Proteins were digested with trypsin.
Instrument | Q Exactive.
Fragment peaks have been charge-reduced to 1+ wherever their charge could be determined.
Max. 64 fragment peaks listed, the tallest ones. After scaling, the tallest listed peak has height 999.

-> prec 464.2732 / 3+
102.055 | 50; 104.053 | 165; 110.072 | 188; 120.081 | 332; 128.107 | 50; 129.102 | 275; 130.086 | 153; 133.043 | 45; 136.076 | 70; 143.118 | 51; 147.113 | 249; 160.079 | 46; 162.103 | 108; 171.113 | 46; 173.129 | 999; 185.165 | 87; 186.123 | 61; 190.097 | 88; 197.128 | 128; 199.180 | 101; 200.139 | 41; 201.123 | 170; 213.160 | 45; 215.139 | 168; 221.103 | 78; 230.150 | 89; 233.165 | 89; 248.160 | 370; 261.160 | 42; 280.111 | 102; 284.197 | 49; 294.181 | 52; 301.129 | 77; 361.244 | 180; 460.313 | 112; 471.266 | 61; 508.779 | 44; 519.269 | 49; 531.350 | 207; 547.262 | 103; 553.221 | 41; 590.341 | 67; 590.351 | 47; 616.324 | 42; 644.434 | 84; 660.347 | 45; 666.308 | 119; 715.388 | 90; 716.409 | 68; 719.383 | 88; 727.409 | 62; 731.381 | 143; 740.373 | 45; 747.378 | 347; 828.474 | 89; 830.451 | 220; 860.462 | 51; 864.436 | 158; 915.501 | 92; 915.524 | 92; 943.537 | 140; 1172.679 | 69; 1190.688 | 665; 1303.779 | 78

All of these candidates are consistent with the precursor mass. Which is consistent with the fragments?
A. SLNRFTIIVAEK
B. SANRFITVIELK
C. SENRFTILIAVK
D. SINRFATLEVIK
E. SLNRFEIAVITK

Result: E, SLNRFEIAVITK.

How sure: 0.99
Annotation: a(2) 173.129; y(10) 1190.688; y(2) 248.160; b(6) 747.378; imm F 120.081; y(1)-H2O 129.102; y(1) 147.113; y(5) 531.350; y(3) 361.244; b(2) 201.123; internal-IT 215.139; y(1)-NH3 130.086; internal-IT-H2O 197.128; y(4) 460.313; internal-NRFE 547.262; y(2)-H2O 230.150; a(6) 719.383; internal-VI-CO 185.165; y(6) 644.434; y(11) 1303.779; y(10)-H2O 1172.679; b(4) 471.266; b(7) 860.462; internal-AV-CO 143.118; imm E 102.055; internal-IAV 284.197; internal-AV 171.113; internal-VI 213.160